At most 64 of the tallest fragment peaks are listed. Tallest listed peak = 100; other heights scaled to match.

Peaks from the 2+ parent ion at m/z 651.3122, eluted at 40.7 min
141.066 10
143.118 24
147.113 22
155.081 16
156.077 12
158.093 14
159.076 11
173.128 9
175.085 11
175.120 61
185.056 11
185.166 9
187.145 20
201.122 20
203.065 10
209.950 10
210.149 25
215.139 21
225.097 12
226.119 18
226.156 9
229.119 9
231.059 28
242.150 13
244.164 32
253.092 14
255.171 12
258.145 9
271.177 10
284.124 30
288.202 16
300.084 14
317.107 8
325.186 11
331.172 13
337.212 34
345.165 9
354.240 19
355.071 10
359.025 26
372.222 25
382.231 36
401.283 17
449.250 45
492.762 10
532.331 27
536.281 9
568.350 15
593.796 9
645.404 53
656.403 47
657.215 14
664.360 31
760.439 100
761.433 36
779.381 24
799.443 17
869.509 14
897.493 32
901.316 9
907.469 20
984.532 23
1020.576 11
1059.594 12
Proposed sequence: DDSSHDLMLLR
Confidence: confident, 99%
Monoisotopic mass: 1300.6082 Da
Bond coverage: 10 of 10
Source protein: Prostate-specific antigen (KLK3, P07288)
Taxon: Homo sapiens
Measured neutral mass: 1300.610 Da
Termini: one end was not made by the enzyme
Order not fixed by the main ion series: none
Peak identities:
- y(1), 175.120
- y(2), 288.202
- y(3), 401.283
- y(4), 532.331
- y(5), 645.404
- y(6), 760.439
- y(7), 897.493
- y(7)^2+, 449.250
- y(8), 984.532
- y(8)^2+, 492.762
- y(9)^2+, 536.281
- y(10)^2+, 593.796
- b(2), 231.059
- b(6), 657.215
- y(1)-NH3, 158.093
- y(2)-NH3, 271.177
- b(3)-H2O, 300.084
- a(2), 203.065

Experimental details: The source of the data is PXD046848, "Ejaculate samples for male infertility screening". Derived from Homo sapiens. Sample conditions: material: seminal plasma; clinical group: healthy normozoospermic fertile. The protease here was trypsin. Data were collected on Q Exactive HF.